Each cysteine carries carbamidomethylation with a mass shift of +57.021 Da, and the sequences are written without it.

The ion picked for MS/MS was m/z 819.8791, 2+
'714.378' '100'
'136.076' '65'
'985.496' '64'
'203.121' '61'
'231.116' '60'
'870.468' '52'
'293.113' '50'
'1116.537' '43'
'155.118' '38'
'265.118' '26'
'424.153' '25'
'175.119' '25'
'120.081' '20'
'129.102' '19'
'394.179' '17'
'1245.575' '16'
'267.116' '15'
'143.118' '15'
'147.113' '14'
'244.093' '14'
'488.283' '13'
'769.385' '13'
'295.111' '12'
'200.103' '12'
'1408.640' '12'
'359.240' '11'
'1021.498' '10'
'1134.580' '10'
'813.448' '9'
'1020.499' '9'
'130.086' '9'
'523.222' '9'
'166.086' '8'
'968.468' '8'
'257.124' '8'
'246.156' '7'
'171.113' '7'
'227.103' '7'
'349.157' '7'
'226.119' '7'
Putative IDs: {"VMYEMN[Deamidated]GVPEELAR": "very high, 99%"}
Precursor error: +0.4 ppm
Bond coverage: 11 of 13
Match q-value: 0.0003
Residues the ladder does not order: V1-M2, P9-E10
Marked peaks:
| m/z | ion |
|---|---|
| 136.076 | imm. Y |
| 175.119 | y1 |
| 203.121 | a2 |
| 227.103 | PE internal |
| 231.116 | b2 |
| 246.156 | y2 |
| 265.118 | YE-CO internal |
| 267.116 | MY-CO internal |
| 293.113 | YE internal |
| 295.111 | MY internal |
| 359.240 | y3 |
| 394.179 | b3 |
| 424.153 | MYE internal |
| 488.283 | y4 |
| 523.222 | b4 |
| 714.378 | y6 |
| 813.448 | y7 |
| 870.468 | y8 |
| 968.468 | y9-NH3 |
| 985.496 | y9 |
| 1116.537 | y10 |
| 1245.575 | y11 |
| 1408.640 | y12 |

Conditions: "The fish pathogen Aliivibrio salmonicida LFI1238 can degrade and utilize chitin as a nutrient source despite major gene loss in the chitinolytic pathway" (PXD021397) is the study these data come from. The sample comes from Aliivibrio salmonicida LFI1238. Sample details: strain: LFI1238; medium: minimal medium with 1% beta-chitin as sole carbon source; time: mid-exponential phase. Proteolysis was carried out with trypsin. Spectra were recorded on Q Exactive using HCD fragmentation.